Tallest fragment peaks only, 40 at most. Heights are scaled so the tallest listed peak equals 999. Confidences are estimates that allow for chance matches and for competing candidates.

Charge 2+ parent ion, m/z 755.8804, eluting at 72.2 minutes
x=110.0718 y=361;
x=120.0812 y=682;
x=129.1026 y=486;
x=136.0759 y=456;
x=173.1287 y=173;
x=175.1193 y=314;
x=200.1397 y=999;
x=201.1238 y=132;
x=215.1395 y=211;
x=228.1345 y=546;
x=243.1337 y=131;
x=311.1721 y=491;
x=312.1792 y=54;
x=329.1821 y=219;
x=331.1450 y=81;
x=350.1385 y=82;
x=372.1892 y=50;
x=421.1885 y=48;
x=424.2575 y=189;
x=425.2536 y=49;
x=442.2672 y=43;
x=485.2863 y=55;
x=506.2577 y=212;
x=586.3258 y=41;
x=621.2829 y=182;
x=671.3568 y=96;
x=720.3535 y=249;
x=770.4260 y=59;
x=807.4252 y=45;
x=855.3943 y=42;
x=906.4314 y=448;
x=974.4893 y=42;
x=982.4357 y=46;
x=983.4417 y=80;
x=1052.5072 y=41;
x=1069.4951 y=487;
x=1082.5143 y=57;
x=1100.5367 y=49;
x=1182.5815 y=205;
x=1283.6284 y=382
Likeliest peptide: NITLYWVDTTER (0.99)
Mods: none
Calculated monoisotopic mass: 1509.7464 Da
Intensity explained: 65%
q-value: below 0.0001
Protein's organism: Mus musculus
Precursor neutral mass: 1509.746 Da
Order not shown by the fragments: N1-I2, T9-E11
Labelled peaks: 136.0759 is imm Y, 175.1193 is y1, 200.1397 is a2, 215.1395 is int IT, 228.1345 is b2, 311.1721 is b3-H2O, 329.1821 is b3, 424.2575 is b4-H2O, 442.2672 is b4, 506.2577 is y4, 621.2829 is y5, 720.3535 is y6, 906.4314 is y7, 1069.4951 is y8, 1182.5815 is y9, 1283.6284 is y10

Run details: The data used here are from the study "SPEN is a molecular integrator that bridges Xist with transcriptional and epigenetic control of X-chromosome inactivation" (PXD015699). The sample originates from Mus musculus. Recorded for this sample: material: nuclear extract; extract: GFP-trap immunoprecipitate. The protein sample was treated with trypsin for digestion. Fragment spectra were generated by HCD and measured on Q Exactive HF-X.